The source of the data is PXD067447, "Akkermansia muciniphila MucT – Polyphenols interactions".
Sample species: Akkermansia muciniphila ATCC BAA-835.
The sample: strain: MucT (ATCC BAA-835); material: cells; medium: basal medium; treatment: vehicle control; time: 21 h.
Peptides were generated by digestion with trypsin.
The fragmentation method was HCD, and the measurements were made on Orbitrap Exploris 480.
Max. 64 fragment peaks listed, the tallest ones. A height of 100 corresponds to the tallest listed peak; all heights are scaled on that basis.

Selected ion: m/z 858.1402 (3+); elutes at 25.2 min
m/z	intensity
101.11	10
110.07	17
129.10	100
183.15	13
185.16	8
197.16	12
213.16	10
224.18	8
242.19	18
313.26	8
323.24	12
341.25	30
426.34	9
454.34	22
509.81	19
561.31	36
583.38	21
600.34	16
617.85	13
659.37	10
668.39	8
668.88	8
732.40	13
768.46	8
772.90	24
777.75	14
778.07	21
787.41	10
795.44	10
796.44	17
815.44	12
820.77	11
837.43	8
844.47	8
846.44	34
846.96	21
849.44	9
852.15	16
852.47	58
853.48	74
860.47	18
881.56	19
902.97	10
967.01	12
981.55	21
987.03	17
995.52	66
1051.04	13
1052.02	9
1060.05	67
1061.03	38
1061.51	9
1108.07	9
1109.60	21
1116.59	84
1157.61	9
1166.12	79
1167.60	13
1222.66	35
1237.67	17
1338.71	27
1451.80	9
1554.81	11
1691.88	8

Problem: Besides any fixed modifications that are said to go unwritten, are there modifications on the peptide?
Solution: None.

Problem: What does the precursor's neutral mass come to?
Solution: M = (m/z − 1.00728) × 3 = 2571.399 Da.

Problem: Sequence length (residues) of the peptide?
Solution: Its length is 24 residues.

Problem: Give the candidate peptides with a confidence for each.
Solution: KLVLEGGAIHCITQQQPRPGKEGL, very strong

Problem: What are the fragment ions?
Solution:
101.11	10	a1
110.07	17	Imm-H
129.10	100	?
183.15	13	?
185.16	8	int. LV-CO
197.16	12	?
213.16	10	int. LV
224.18	8	b2-H2O
242.19	18	b2
313.26	8	a3
323.24	12	b3-H2O
341.25	30	b3
426.34	9	a4
454.34	22	b4
509.81	19	b10++
561.31	36	b11++
583.38	21	b5
600.34	16	y6
617.85	13	b12++
659.37	10	b13-H2O++
668.39	8	?
668.88	8	?
732.40	13	b14++
768.46	8	b8
772.90	24	?
777.75	14	?
778.07	21	?
787.41	10	?
795.44	10	?
796.44	17	b15++
815.44	12	y23+++
820.77	11	?
837.43	8	y15-H2O++
844.47	8	?
846.44	34	y15++
846.96	21	?
849.44	9	?
852.15	16	?
852.47	58	p-NH3+++
853.48	74	y8
860.47	18	b16++
881.56	19	?
902.97	10	y16++
967.01	12	y18++
981.55	21	y9
987.03	17	?
995.52	66	y19++
1051.04	13	y20-H2O++
1052.02	9	?
1060.05	67	y20++
1061.03	38	?
1061.51	9	?
1108.07	9	y21-NH3++
1109.60	21	y10
1116.59	84	y21++
1157.61	9	y22-NH3++
1166.12	79	y22++
1167.60	13	?
1222.66	35	y23++
1237.67	17	y11
1338.71	27	y12
1451.80	9	y13
1554.81	11	y14
1691.88	8	y15